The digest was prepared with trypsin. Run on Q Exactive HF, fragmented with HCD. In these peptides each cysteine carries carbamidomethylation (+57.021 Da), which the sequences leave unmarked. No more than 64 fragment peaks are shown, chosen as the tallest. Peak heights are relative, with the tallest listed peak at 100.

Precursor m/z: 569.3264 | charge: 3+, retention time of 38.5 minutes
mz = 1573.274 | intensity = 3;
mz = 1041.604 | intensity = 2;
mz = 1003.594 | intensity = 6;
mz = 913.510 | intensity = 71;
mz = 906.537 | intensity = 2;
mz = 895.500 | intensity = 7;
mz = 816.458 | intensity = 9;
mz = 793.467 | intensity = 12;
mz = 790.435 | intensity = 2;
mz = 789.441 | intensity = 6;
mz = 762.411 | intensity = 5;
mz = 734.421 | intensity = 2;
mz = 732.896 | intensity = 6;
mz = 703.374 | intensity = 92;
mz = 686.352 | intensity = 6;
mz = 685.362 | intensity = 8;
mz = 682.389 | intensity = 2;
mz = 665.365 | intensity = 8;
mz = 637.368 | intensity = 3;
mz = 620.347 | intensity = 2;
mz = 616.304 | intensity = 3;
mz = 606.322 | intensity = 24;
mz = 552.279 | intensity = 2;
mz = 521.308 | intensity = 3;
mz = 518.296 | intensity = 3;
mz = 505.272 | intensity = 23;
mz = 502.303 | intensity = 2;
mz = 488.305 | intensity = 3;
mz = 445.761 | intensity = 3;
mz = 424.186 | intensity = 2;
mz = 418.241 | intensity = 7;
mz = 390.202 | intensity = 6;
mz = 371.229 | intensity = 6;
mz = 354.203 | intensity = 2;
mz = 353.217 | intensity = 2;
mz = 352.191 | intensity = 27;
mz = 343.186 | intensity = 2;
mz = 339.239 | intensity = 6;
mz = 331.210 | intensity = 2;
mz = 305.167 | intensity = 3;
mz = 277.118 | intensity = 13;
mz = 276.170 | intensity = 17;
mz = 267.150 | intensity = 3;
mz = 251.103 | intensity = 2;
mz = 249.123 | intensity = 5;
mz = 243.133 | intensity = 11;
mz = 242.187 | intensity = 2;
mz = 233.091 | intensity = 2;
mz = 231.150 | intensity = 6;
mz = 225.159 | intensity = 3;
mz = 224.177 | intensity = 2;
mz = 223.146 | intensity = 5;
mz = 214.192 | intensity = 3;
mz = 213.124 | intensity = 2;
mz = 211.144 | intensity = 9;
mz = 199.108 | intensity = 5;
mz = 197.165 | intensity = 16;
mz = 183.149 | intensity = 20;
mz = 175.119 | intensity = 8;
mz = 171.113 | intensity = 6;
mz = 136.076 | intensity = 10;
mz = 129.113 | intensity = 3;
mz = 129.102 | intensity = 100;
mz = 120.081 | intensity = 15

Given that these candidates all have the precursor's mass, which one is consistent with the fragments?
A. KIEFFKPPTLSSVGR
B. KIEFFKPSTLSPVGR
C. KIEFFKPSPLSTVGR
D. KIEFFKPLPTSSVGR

The peptide is KIEFFKPLPTSSVGR (D). b and y ions that find a matching peak: 16 for A, 14 for B, 14 for C and 21 for D.

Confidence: 0.99
Peak identities: 703.374 = y7+ | 913.510 = y9+ | 352.191 = y7++ | 606.322 = y6+ | 505.272 = y5+ | 183.149 = internal PL-CO | 276.170 = internal FK | 120.081 = imm(F) | 277.118 = internal EF | 793.467 = b6+ | 243.133 = internal IE | 211.144 = internal PL | 816.458 = y8+ | 665.365 = b5+ | 685.362 = y7-H2O+ | 175.119 = y1+ | 895.500 = y9-H2O+ | 418.241 = y4+ | 390.202 = internal IEF | 732.896 = y13++ | 1003.594 = b8+ | 171.113 = internal PT-CO | 371.229 = b3+ | 339.239 = internal KPL | 686.352 = y7-NH3+ | 789.441 = y14++ | 199.108 = internal PT | 249.123 = internal EF-CO | 637.368 = a5+ | 521.308 = y10++ | 129.113 = imm(R) | 445.761 = b7++ | 214.192 = a2+ | 225.159 = b2-NH3+ | 518.296 = b4+ | 343.186 = y7-H2O++ | 242.187 = b2+ | 353.217 = b3-H2O+ | 552.279 = internal EFFK | 354.203 = b3-NH3+ | 331.210 = y3+ | 502.303 = b8++ | 424.186 = internal EFF | 1041.604 = y10+ | 224.177 = b2-H2O+